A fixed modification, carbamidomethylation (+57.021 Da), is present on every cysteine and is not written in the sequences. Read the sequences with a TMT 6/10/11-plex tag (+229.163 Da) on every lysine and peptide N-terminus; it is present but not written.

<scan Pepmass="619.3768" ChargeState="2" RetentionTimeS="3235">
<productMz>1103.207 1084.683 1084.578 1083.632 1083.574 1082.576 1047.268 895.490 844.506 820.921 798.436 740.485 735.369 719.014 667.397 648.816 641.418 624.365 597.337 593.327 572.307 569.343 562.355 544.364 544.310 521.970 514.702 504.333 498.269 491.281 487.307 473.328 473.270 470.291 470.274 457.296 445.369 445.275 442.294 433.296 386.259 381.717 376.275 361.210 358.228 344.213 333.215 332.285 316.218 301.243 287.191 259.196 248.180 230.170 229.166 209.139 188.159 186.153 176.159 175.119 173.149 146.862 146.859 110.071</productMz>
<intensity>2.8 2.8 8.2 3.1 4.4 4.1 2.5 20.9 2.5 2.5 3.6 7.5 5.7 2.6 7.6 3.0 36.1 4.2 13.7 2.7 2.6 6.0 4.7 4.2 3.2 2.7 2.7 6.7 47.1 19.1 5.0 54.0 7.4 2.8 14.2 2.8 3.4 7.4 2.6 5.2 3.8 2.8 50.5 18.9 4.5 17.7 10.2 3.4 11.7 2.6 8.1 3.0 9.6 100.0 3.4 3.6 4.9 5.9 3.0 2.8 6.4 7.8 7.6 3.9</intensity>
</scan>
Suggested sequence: MHVPAPK (prob. 99%)
PTMs: only the fixed ones
Formula: C51[13C]8H98N12[15N]2O12S
Precursor mass error: -2.3 ppm
Intensity explained: 57%
Peak assignments: 230.170 (whole tag), 473.328 (y(2)), 376.275 (y(1)), 498.269 (b(2)), 641.418 (y(4)), 361.210 (b(1)), 470.274 (a(2)), 597.337 (b(3)), 333.215 (a(1)), 740.485 (y(5)), 569.343 (a(3)), 544.364 (y(3)), 110.071 (H immonium)

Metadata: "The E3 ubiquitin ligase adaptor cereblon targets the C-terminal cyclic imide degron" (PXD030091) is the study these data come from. The study's record names Homo sapiens and Bos taurus. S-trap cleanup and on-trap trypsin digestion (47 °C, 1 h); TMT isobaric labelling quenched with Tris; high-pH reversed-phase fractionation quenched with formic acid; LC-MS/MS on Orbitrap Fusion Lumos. Conditions of this sample: strain: MM.1S; material: cells. The proteins underwent trypsin digestion. The peptide ions were fragmented by HCD; the mass spectrometer was Orbitrap Fusion Lumos.